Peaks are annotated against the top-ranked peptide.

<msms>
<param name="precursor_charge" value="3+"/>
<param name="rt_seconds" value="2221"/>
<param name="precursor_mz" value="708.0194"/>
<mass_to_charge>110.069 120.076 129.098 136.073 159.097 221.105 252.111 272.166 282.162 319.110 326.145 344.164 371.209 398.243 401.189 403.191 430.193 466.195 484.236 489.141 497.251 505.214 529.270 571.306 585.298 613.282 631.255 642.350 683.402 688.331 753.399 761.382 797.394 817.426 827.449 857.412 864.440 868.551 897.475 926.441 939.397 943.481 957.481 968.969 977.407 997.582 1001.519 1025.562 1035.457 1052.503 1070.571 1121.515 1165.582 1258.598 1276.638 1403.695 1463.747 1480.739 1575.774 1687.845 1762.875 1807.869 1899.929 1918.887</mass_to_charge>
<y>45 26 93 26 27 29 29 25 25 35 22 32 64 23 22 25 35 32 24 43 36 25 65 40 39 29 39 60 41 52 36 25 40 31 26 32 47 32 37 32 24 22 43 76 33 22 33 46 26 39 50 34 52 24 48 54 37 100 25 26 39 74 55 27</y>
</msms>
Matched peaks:
| m/z | ion |
|---|---|
| 110.07 | Imm-H |
| 252.11 | internal NH |
| 430.19 | b4 |
| 529.27 | b5 |
| 642.35 | b6 |
| 688.33 | y6 |
| 753.40 | b13²⁺ |
| 797.39 | y13²⁺ |
| 817.43 | b14²⁺ |
| 939.40 | y8 |
| 957.48 | b8 |
| 968.97 | y16²⁺ |
| 1035.46 | y9-NH3 |
| 1052.50 | y9 |
| 1070.57 | b9 |
| 1165.58 | y10 |
| 1276.64 | y11-H2O |
| 1480.74 | y12 |
| 1575.77 | y13-H2O |
| 1762.88 | b15 |
| 1807.87 | y15 |
| 1899.93 | b16 |
| 1918.89 | y16-H2O |
Match: GKEDVIWELLNHAQEHFG
ID confidence: very high
Modified residues: none
Monoisotopic mass: 2121.0280 Da
Precursor error: +4.0 ppm
Intensity explained: 44%
Bond coverage: 13 of 17
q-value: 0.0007
Observed mass: 2121.036 Da
Stretches of unproven order: G1-K2, W7-E8, N11-H12, F17-G18

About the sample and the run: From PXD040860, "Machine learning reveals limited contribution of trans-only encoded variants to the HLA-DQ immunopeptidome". In terms of species, the sample is from Homo sapiens. Sample conditions: run type: fraction series; strain: IHW09013; material: HLA-homozygous B lymphoblastoid cells; medium: RPMI with 15% fetal bovine serum and sodium pyruvate; extract: HLA-DQ-bound peptides (SPVL3 antibody affinity eluate); fraction: RP-HPLC fraction 26. The peptides went into the measurement without being digested by a protease. Spectra from TripleTOF 5600.